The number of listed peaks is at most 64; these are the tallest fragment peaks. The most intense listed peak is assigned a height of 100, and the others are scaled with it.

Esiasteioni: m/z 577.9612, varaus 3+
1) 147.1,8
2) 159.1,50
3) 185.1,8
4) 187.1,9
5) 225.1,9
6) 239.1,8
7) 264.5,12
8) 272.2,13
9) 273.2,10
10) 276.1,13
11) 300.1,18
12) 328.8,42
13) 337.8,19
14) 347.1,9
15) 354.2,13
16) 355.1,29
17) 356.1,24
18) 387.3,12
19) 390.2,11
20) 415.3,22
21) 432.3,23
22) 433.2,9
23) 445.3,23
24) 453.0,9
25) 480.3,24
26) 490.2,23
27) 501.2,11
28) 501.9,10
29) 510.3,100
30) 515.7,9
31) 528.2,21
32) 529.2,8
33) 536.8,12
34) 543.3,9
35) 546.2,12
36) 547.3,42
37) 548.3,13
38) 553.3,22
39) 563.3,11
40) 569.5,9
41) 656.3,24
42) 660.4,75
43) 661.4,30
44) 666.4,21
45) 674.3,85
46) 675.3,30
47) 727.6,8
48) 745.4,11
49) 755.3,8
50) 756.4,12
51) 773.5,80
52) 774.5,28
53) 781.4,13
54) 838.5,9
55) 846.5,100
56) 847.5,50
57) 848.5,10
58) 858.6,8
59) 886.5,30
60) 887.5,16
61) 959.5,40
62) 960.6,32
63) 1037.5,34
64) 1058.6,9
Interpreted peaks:
147.1 y1+
159.1 imm W
225.1 b2+
276.1 y2+
337.8 b6++
387.3 b7++
432.3 y4+
433.2 y4+ isotope
445.3 b4+
480.3 y8++
536.8 b9++
546.2 b5+
547.3 y5+
548.3 y5+ isotope
656.3 b6-H2O+
660.4 y6+
661.4 y6+ isotope
674.3 b6+
675.3 b6+ isotope
755.3 b7-H2O+
773.5 b7+
774.5 b7+ isotope
846.5 y7+
847.5 y7+ isotope
858.6 a8+
886.5 b8+
887.5 b8+ isotope
959.5 y8+
1058.6 y9+
Proposed peptides:
  HSGYTQVLWLDGVEK - confident, 99%
Modifications: none | Formula: C79H118N20O24 | Explained intensity: 59% | Bonds covered: 11 of 14 | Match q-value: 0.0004 | From protein: Branched-chain-amino-acid aminotransferase (Ccel_1877, B8I382) | Location: 213-227 | Protein's organism: Ruminiclostridium cellulolyticum | Precursor neutral mass: 1730.862 Da | Order not fixed by the main ion series: H1-S2, G3-Y4, G12-V13

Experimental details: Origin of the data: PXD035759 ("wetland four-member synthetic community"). Conditions of this sample: organism: Ruminiclostridium cellulolyticum + Desulfovibrio vulgaris + Methanospirillum hungatei + Methanosaeta concilii; strain: H10 + Hildenborough + JF-1 + GP6; material: cells (quad-culture cell pellet); medium: modified VM medium with 10 g/L cellulose. The peptides result from digestion with trypsin. MS instrument: LTQ Orbitrap Elite | fragmentation: HCD. Low-resolution MS/MS; allow 0.5 m/z on fragment masses.